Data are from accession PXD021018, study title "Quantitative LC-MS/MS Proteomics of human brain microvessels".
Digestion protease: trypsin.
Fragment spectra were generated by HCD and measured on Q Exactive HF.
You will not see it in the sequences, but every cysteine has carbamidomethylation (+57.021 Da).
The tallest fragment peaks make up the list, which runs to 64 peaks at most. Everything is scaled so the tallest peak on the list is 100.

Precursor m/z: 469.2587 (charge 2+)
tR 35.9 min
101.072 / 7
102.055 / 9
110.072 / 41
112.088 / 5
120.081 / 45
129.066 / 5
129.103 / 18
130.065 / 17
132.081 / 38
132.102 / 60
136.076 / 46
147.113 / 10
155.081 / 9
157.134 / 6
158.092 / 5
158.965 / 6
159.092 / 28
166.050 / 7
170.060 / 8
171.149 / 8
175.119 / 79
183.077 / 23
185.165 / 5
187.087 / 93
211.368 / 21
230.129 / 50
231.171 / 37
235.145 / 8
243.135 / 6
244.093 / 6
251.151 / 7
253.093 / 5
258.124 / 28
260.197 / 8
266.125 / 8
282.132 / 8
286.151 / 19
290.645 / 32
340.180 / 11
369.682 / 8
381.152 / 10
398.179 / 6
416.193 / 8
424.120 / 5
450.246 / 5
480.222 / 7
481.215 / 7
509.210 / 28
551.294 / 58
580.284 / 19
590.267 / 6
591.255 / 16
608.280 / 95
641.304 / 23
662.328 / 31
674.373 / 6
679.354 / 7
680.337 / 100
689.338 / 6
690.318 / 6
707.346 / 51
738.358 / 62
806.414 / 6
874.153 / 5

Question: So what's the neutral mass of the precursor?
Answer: The calculation (m/z − 1.00728) × 2 returns 936.503 Da.

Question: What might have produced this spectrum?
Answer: {"AGHDQVVVL": 0.99}

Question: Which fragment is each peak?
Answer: 101.072: a2; 110.072: imm. H; 129.066: b2; 132.102: y1; 231.171: y2; 266.125: b3; 381.152: b4; 480.222: int. HDQV; 481.215: a5; 509.210: b5; 580.284: a6; 590.267: b6-H2O; 591.255: b6-NH3; 608.280: b6; 679.354: a7; 689.338: b7-H2O; 690.318: b7-NH3; 707.346: b7; 806.414: b8

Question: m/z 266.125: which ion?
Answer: The signal at m/z 266.125 is annotated b3: the first 3 residues (AGH), charge 1+.